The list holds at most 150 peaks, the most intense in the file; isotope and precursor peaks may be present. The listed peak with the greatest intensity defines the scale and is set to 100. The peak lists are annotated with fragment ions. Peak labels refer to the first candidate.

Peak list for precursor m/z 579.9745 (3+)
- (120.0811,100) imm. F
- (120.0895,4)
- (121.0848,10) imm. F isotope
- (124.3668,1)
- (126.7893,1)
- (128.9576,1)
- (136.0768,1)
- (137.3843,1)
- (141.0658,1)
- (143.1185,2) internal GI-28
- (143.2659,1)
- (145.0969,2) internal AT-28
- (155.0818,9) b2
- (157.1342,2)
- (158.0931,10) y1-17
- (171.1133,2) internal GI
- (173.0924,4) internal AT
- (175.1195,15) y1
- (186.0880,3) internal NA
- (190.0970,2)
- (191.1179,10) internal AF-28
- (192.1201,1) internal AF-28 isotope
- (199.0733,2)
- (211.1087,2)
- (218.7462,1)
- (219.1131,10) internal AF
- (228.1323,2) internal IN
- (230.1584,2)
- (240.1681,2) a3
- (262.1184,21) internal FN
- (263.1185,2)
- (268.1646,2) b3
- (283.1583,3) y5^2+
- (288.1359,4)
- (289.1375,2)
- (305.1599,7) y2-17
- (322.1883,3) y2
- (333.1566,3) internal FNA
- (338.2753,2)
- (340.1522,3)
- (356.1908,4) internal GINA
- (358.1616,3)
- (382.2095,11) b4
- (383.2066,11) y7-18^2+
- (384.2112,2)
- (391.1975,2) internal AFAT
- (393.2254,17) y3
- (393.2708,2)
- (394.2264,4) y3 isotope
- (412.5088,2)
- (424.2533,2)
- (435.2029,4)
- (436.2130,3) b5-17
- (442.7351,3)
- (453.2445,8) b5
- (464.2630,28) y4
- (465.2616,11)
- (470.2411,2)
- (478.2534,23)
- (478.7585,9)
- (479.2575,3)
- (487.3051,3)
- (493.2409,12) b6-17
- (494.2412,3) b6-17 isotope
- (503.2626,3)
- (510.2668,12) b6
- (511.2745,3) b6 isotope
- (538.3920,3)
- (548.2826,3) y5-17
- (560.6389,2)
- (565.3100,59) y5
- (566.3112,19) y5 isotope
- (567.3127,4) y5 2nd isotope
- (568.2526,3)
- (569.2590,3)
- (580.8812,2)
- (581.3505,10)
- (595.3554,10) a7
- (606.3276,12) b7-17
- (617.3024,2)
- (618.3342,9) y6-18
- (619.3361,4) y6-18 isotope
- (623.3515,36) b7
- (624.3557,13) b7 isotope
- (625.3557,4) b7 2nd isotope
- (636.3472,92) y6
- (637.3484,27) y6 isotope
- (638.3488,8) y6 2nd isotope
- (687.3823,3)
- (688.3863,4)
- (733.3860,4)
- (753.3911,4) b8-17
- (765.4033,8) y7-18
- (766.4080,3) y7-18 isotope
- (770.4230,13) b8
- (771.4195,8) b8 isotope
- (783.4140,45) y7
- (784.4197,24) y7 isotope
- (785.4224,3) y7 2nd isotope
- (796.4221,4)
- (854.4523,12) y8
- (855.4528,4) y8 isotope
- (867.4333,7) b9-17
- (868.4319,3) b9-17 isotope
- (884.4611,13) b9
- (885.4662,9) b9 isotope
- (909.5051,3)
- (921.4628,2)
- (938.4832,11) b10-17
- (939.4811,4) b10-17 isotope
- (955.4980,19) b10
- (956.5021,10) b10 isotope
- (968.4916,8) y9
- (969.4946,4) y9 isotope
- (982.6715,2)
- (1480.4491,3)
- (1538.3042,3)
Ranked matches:
1. PGINAGIFNAFATAAFR | very high
Modified residues: none; Molecular formula: C81H120N22O21; Share of listed intensity explained: 84%; Bond coverage: 15 of 16; Protein: Peroxidasin homolog (PXDN, Q92626); Neutral mass: 1736.902 Da; Residues the ladder does not order: P1-G2

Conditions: Organism of origin: Homo sapiens. The sample: strain: OVCAR3; material: exosomes from cell culture; health: epithelial ovarian cancer; method: Q Exactive LC-MS/MS. The spectra were recorded with HCD fragmentation.